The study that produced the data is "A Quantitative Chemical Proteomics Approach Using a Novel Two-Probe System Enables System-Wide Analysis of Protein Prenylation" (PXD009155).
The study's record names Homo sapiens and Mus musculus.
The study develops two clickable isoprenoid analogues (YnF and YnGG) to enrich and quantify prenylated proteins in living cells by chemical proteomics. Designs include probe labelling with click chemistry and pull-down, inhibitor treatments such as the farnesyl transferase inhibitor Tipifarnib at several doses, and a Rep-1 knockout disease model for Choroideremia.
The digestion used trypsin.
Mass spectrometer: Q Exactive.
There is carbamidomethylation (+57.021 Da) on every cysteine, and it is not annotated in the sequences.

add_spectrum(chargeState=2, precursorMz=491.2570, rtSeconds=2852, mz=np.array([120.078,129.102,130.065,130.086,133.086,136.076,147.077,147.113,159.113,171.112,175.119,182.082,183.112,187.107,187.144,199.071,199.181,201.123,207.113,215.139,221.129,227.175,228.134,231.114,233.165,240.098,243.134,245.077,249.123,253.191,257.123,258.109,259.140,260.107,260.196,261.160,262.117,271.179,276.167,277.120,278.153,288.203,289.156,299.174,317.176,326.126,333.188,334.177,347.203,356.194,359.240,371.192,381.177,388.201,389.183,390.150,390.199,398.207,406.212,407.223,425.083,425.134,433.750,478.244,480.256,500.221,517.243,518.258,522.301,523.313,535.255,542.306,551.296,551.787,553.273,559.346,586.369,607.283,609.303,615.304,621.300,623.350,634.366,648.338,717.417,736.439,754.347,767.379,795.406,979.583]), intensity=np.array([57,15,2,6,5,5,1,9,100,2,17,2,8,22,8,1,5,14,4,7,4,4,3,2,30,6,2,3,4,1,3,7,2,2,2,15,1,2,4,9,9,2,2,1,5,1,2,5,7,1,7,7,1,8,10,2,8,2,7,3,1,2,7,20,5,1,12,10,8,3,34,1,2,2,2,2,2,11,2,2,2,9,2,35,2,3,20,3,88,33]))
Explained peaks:
ion	m/z
y1 +K	147.113
y2 +M	278.153
y3 +Q	406.212
y4 +E	535.255
y5 +L	648.338
y6 +F	795.406
y6²⁺	398.207
b2 +SV	187.107
b3 +F	334.177
y1-H2O	129.102
y1-NH3	130.086
y3-H2O	388.201
y3-NH3	389.183
y4-H2O	517.243
a2	159.113
int(LE-CO)	215.139
int(FL-CO)	233.165
int(EQ-H2O)	240.098
int(LE)	243.134
int(EQ)	258.109
int(QM)	260.107
int(FL)	261.160
int(LEQ)	371.192
int(FLE)	390.199
int(FLEQ)	518.258
Assignment: SVFLEQMK (prob. 0.99)
Formula: C44H72N10O13S
Error: -0.7 ppm
Bonds covered: 6 of 7
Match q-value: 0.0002
Residues whose order the peaks leave open: S1-V2
Apparently also in the isolation window: KFMADCPHTIGVEFGTR/4 at m/z 492.24, with y1 175.119, y2 276.167, y3 333.188, b4 478.244, y4 480.256, y5 609.303